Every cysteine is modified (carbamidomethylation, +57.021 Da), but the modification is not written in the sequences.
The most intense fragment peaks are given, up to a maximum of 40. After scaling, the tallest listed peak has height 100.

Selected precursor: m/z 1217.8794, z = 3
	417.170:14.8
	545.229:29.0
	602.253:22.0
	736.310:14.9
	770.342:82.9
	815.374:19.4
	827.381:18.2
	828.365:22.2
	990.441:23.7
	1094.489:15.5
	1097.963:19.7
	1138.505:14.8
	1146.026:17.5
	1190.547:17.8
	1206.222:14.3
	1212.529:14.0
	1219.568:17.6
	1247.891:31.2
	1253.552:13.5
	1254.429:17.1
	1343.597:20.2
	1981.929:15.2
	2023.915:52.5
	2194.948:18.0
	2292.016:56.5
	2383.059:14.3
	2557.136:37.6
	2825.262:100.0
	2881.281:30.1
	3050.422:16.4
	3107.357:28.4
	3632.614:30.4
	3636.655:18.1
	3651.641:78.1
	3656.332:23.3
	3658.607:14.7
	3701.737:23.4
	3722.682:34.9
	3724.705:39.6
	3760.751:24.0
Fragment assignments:
  417.17 b_5
  545.23 b_6
  602.25 b_7
  770.34 b_9
  990.44 y_8
  1094.49 b_13
  1146.03 y_22 2+
  1343.60 b_16-H2O
  2023.92 y_19
  2383.06 b_28-NH3
  2825.26 y_28
  3107.36 y_32
Peptide call: GSQGSQGPAGPP[Oxidation]GPP[Oxidation]GPP[Oxidation]GPPGVSGGGYDFGFEGDFYR
ID confidence: very low
Close rivals: GSQGSQGPAGPP[Oxidation]GPP[Oxidation]GPPGPP[Oxidation]GVSGGGYDFGFEGDFYR (very low)

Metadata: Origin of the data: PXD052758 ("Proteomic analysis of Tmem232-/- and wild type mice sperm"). The material is from Mus musculus. Sample conditions: material: sperm from caudal epididymis; time: 8 weeks old; multiplexed genotypes: Tmem232 knockout and wild type. Protein cleavage by trypsin. Which instrument? timsTOF Pro. Multiply charged fragments may be listed at their singly charged m/z, since the data were charge-deconvoluted.